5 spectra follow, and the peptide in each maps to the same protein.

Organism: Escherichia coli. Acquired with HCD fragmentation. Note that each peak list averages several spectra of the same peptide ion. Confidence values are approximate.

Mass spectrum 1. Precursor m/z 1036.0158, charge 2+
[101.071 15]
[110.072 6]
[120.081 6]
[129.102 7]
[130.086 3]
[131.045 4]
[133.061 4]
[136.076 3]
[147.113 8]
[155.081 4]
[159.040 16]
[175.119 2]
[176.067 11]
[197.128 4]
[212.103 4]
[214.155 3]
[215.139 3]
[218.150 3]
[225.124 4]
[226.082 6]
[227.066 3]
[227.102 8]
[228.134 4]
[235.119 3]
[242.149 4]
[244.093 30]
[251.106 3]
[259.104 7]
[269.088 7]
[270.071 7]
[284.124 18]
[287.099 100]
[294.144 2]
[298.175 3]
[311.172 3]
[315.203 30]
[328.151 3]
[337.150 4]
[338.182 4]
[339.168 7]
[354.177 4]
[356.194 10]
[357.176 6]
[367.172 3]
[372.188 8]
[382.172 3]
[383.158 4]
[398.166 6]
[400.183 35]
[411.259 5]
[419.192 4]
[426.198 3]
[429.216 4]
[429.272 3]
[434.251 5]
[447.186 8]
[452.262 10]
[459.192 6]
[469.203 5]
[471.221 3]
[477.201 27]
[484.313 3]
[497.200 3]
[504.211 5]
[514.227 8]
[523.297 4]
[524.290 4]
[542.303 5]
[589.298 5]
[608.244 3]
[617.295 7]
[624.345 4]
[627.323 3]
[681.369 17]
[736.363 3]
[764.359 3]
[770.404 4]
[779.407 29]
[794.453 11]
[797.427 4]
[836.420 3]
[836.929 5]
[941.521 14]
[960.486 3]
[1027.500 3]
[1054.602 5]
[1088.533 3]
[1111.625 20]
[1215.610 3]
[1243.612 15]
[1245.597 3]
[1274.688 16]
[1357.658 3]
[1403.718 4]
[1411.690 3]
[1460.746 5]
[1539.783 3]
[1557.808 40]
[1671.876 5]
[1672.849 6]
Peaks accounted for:
147.113 → y1 +K
218.150 → y2 +A
315.203 → y3 +P
452.262 → y4 +H
523.297 → y5 +A
624.345 → y6 +T
681.369 → y7 +G
794.453 → y8 +L
941.521 → y9 +F
1054.602 → y10 +L
1111.625 → y11 +G
1274.688 → y12 +Y
1460.746 → y14 +GE
1557.808 → y15 +P
779.407 → y15^2
836.420 → y16^2 +N
159.040 → b1 +(+43.01)-D
287.099 → b2 +Q
400.183 → b3 +L
514.227 → b4 +N
129.102 → y1-H2O
130.086 → y1-NH3
298.175 → y3-NH3
434.251 → y4-H2O
1539.783 → y15-H2O
770.404 → y15-H2O^2
269.088 → b2-H2O
270.071 → b2-NH3
382.172 → b3-H2O
383.158 → b3-NH3
497.200 → b4-NH3
131.045 → a1
259.104 → a2
372.188 → a3
1027.500 → p-NH3^2
155.081 → PG internal
212.103 → NP internal
214.155 → QL-CO internal
228.134 → LN internal
235.119 → HP internal
242.149 → QL internal
284.124 → PGE internal
356.194 → QLN internal
367.172 → GTAH internal
398.166 → NPGE internal
447.186 → PGEY internal
504.211 → PGEYG internal
617.295 → PGEYGL internal
101.071 → immonium Q
110.072 → immonium H
120.081 → immonium F
136.076 → immonium Y
836.929 → y16^2 isotope
Ranked matches:
#1 (+43.01)-DQLNPGEYGLFLGTAHPAK (high, 99%)

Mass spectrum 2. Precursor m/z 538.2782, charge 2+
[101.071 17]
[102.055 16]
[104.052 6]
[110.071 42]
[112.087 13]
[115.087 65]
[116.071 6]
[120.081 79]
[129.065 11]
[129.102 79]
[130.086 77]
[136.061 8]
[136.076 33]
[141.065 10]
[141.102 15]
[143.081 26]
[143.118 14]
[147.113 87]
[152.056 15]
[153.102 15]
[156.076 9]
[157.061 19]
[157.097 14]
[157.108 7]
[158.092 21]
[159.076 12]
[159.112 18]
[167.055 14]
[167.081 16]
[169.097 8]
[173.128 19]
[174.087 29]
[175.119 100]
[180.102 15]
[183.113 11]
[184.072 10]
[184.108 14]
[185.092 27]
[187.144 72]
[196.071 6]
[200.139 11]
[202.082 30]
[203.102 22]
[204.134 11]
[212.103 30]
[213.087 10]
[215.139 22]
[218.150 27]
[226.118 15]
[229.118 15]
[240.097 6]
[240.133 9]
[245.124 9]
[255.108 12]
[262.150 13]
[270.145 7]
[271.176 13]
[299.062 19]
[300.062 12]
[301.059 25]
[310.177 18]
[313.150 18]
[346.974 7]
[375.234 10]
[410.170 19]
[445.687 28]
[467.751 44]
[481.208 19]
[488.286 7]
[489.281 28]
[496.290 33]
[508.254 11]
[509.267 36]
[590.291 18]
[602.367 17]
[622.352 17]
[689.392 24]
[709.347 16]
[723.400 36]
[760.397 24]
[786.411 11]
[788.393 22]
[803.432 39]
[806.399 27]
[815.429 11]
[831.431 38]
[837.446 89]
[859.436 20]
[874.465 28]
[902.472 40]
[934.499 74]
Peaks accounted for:
175.119 → y1 +R
262.150 → y2 +S
375.234 → y3 +I
489.281 → y4 +N
602.367 → y5 +I
689.392 → y6 +S
803.432 → y7 +N
874.465 → y8 +A
202.082 → b2 +NS
157.108 → y1-H2O
158.092 → y1-NH3
786.411 → y7-NH3
184.072 → b2-H2O
255.108 → b3-H2O
174.087 → a2
245.124 → a3
112.087 → immonium R-NH3
Ranked matches:
#1 NSANSINISR (high, 99%)

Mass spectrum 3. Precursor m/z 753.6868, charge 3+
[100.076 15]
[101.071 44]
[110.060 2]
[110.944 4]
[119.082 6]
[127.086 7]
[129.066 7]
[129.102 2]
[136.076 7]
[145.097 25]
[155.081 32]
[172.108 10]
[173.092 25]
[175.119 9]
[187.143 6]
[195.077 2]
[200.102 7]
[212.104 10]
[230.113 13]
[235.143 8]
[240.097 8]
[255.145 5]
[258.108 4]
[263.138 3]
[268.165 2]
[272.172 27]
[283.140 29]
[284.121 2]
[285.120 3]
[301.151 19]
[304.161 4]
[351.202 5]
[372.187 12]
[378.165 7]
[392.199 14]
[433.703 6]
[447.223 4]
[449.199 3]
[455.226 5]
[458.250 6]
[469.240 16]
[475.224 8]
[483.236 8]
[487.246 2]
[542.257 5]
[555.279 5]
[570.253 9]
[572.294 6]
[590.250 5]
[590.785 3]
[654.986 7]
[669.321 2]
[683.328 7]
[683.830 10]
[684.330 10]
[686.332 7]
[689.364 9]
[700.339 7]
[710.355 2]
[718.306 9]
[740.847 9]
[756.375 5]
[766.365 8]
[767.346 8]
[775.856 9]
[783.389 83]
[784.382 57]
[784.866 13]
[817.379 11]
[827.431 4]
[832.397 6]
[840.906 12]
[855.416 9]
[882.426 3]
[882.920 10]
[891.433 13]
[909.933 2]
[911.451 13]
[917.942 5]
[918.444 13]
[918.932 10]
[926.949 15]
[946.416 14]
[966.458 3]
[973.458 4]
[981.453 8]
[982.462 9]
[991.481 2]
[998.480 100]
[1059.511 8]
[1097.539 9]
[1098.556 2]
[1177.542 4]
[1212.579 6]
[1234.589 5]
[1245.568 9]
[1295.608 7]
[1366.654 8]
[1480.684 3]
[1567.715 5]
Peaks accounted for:
175.119 → y1 +R
272.172 → y2 +P
458.250 → y3 +W
572.294 → y4 +N
686.332 → y5 +N
783.389 → y6 +P
392.199 → y6^2
911.451 → y7 +Q
998.480 → y8 +S
1097.539 → y9 +V
1212.579 → y10 +D
173.092 → b2 +AT
301.151 → b3 +Q
372.187 → b4 +A
255.145 → y2-NH3
766.365 → y6-NH3
981.453 → y8-NH3
1295.608 → y11-CH4SO
1366.654 → y12-CH4SO
1480.684 → y13-CH4SO
1567.715 → y14-CH4SO
155.081 → b2-H2O
283.140 → b3-H2O
284.121 → b3-NH3
882.426 → b9-H2O
145.097 → a2
172.108 → QA-CO internal
200.102 → QA internal
212.104 → PN internal
230.113 → TQ internal
101.071 → immonium Q
784.382 → y6 isotope
982.462 → y8-NH3 isotope
1098.556 → y9 isotope
Ranked matches:
#1 ATQAT(+42.01)LSNAM(+15.99)DVSQPNNWPR (high, 99%)

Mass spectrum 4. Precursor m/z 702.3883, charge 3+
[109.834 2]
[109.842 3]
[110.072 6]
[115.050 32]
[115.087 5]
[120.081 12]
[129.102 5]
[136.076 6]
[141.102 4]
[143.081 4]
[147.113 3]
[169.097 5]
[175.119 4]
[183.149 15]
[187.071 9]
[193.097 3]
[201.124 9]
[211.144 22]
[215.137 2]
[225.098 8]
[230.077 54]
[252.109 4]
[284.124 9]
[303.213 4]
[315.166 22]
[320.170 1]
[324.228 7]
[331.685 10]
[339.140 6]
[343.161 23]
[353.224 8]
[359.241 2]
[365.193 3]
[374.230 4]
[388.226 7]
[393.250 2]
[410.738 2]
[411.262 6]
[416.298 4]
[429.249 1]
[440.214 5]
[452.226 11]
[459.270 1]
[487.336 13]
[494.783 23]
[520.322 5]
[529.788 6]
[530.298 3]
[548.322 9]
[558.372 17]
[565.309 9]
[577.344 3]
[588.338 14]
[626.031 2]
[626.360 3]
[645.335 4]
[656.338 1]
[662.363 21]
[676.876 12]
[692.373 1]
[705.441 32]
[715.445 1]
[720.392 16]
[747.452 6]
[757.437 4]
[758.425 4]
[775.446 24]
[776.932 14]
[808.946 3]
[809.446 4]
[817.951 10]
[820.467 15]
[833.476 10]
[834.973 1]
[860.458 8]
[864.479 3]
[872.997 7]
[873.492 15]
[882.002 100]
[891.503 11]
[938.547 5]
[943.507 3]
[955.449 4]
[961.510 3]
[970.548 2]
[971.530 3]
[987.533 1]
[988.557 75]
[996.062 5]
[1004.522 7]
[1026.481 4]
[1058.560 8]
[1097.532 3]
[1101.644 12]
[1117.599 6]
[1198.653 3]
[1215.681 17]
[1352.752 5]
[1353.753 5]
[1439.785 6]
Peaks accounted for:
147.113 → y1 +K
303.213 → y2 +R
416.298 → y3 +L
487.336 → y4 +A
558.372 → y5 +A
705.441 → y6 +F
353.224 → y6^2
820.467 → y7 +D
410.738 → y7^2
891.503 → y8 +A
988.557 → y9 +P
494.783 → y9^2
1101.644 → y10 +L
1215.681 → y11 +N
1352.752 → y12 +H
676.876 → y12^2
1439.785 → y13 +S
720.392 → y13^2
776.932 → y14^2 +L
833.476 → y15^2 +L
882.002 → y16^2 +P
588.338 → y16^3
938.547 → y17^2 +L
626.031 → y17^3
996.062 → y18^2 +D
115.050 → b1 +(+43.01)-A
230.077 → b2 +D
343.161 → b3 +L
440.214 → b4 +P
1004.522 → b9
1117.599 → b10 +L
129.102 → y1-H2O
873.492 → y8-H2O
970.548 → y9-H2O
971.530 → y9-NH3
1198.653 → y11-NH3
872.997 → y16-H2O^2
315.166 → a3
115.087 → AA-CO internal
141.102 → PA-CO internal
143.081 → AA internal
169.097 → PA internal
183.149 → LP-CO internal
187.071 → AD internal
201.124 → LS internal
211.144 → LP internal
225.098 → SH internal
252.109 → HN internal
284.124 → PAD internal
324.228 → LPL internal
339.140 → SHN internal
365.193 → HNL internal
411.262 → PLLS internal
452.226 → LSHN internal
548.322 → PLLSH internal
662.363 → PLLSHN internal
110.072 → immonium H
120.081 → immonium F
626.360 → y17^3 isotope
1353.753 → y12 isotope
Ranked matches:
#1 (+43.01)-ADLPLLSHNLPADFAALRK (high, 99%)

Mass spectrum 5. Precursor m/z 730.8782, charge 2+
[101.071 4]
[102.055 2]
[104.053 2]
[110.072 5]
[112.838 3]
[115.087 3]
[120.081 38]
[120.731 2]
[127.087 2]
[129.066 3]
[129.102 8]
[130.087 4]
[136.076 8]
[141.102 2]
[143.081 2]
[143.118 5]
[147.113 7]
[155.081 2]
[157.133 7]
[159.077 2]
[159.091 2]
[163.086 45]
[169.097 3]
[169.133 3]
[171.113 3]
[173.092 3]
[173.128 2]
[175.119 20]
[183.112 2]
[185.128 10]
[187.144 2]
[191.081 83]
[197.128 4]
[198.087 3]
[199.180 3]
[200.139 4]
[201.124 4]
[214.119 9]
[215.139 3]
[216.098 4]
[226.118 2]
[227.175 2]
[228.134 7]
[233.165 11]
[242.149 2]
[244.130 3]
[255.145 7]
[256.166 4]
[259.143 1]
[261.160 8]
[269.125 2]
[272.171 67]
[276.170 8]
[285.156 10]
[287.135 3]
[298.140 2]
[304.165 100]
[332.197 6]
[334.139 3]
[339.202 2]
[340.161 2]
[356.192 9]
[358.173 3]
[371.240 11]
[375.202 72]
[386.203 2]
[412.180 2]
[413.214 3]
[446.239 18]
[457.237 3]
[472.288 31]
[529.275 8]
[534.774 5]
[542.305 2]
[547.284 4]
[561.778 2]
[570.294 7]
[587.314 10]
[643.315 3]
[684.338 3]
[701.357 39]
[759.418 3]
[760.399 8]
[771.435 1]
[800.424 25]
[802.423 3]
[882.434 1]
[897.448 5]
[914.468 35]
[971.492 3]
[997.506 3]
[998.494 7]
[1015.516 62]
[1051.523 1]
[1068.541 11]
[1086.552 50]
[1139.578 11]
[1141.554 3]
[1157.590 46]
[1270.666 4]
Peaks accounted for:
175.119 → y1 +R
272.171 → y2 +P
371.240 → y3 +V
472.288 → y4 +T
587.314 → y5 +D
701.357 → y6 +N
800.424 → y7 +V
914.468 → y8 +N
1015.516 → y9 +T
1086.552 → y10 +A
1157.590 → y11 +A
1270.666 → y12 +I
191.081 → b1 +(+43.01)-F
304.165 → b2 +I
375.202 → b3 +A
446.239 → b4 +A
547.284 → b5 +T
760.399 → b7 +NV
255.145 → y2-NH3
897.448 → y8-NH3
997.506 → y9-H2O
998.494 → y9-NH3
1068.541 → y10-H2O
534.774 → y10-H2O^2
1139.578 → y11-H2O
529.275 → b5-H2O
643.315 → b6-H2O
163.086 → a1
276.170 → a2
115.087 → AA-CO internal
143.081 → AA internal
155.081 → AT-H2O internal
157.133 → IA-CO internal
169.133 → VP-CO internal
173.092 → AT internal
173.128 → TV-CO internal
183.112 → TV-H2O internal
185.128 → IA internal
197.128 → VP internal
198.087 → TN-H2O internal
201.124 → TV internal
214.119 → NV internal
216.098 → TN internal
226.118 → AAT-H2O internal
244.130 → AAT internal
256.166 → IAA internal
269.125 → ATN-H2O internal
287.135 → ATN internal
358.173 → AATN internal
386.203 → ATNV internal
120.081 → immonium F
Ranked matches:
#1 (+43.01)-FIAATNVNDTVPR (high, 99%)

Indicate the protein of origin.
Threonine synthase (thrC, P00934).

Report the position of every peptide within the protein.
NSANSINISR (209-218), FIAATNVNDTVPR (269-281), ATQATLSNAMDVSQPNNWPR (292-311), DQLNPGEYGLFLGTAHPAK (363-381), ADLPLLSHNLPADFAALRK (404-422).

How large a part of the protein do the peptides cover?
81 of the 428 residues, or 19%.